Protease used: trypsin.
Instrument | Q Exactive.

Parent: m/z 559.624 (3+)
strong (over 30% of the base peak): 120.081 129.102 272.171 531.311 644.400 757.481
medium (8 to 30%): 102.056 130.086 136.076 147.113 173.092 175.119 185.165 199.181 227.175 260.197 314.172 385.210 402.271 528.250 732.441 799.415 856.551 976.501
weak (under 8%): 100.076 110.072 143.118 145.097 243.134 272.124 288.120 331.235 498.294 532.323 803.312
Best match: unknown